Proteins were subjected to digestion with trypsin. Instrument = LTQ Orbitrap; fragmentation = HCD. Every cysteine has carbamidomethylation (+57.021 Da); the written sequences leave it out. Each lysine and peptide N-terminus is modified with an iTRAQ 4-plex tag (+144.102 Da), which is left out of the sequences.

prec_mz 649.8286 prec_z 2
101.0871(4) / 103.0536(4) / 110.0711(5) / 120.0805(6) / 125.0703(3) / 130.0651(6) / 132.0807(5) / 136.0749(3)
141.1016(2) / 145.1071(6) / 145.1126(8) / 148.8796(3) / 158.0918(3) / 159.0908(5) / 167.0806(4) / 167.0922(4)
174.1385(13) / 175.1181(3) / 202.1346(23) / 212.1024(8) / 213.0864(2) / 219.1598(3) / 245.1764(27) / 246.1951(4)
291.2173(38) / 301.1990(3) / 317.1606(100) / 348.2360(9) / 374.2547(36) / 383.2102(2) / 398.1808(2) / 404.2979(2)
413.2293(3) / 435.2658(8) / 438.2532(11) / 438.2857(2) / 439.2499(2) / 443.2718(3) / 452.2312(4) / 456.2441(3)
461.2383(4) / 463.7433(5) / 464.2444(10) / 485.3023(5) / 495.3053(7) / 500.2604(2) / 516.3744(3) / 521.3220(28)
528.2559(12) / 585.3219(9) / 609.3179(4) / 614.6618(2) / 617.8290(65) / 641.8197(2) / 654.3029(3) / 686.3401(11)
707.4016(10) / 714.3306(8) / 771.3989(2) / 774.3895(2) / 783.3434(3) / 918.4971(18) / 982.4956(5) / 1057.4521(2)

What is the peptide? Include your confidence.
GDPNWFM[Oxidation]K - 99%

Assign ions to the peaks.
120.0805 → imm(F)
159.0908 → imm(W)
174.1385 → a1
202.1346 → b1
291.2173 → y1
317.1606 → b2
374.2547 → y2-CH4SO
438.2532 → y2
500.2604 → a4
521.3220 → y3-CH4SO
528.2559 → b4
585.3219 → y3
617.8290 → p-CH4SO²⁺
686.3401 → a5
707.4016 → y4-CH4SO
714.3306 → b5
771.3989 → y4
918.4971 → y6-CH4SO
982.4956 → y6

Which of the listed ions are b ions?
b1, b2, b4 and b5.